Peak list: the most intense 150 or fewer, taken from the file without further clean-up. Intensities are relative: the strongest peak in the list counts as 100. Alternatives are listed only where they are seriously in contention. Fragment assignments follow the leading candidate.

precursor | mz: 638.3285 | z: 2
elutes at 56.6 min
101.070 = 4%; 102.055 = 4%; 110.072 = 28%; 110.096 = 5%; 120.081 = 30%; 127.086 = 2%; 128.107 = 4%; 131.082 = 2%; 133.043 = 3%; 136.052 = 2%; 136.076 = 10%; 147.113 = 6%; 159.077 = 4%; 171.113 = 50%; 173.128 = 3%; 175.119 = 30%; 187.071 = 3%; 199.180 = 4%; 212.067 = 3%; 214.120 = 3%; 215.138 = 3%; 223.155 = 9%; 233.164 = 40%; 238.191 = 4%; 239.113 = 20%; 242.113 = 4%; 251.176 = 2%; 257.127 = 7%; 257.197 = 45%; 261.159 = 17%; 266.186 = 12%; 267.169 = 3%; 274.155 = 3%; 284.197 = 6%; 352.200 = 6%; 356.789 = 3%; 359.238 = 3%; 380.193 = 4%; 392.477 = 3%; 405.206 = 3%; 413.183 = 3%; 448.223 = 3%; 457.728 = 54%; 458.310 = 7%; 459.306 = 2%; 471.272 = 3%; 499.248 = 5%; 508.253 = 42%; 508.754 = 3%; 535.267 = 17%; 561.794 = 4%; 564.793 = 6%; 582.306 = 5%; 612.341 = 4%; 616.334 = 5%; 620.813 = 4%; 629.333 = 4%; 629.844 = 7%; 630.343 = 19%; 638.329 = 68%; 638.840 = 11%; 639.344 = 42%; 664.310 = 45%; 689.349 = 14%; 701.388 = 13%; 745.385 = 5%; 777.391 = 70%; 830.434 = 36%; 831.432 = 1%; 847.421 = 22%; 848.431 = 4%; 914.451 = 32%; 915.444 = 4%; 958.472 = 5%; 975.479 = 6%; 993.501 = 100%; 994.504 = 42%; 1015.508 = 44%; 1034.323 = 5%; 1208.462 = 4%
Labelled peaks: y1 +R at 175.119; y4 +SLC[Carbamidomethyl] at 535.267; y5 +E at 664.310; y6 +L at 777.391; y7 +H at 914.451; y7++ at 457.728; y8 +T at 1015.508; y8++ at 508.253; y9++ +I at 564.793; b2 +FI at 261.159; y6-H2O++ at 380.193; y8-H2O++ at 499.248; a2 at 233.164; p++ at 638.329; IT internal at 215.138; TH internal at 239.113; ITH internal at 352.200; immonium E at 102.055; immonium H at 110.072; immonium F at 120.081; immonium C(cam) at 133.043; y8++ M+1 at 508.754
Possible identities: {"FITHLESLC[Carbamidomethyl]R": "99%"}
Modified residues: carbamidomethylation on C9
Elemental formula: C56H90N16O16S
Theoretical neutral mass: 1274.6441 Da
Explained intensity: 49%
Backbone bonds with an ion: 7 of 9
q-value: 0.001
Protein's organism: Drosophila melanogaster
Order not fixed by the main ion series: S7-C9

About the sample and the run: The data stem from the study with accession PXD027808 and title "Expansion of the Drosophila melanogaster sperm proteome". Species sampled: Drosophila melanogaster. For digestion, trypsin was used. Measured on Q Exactive.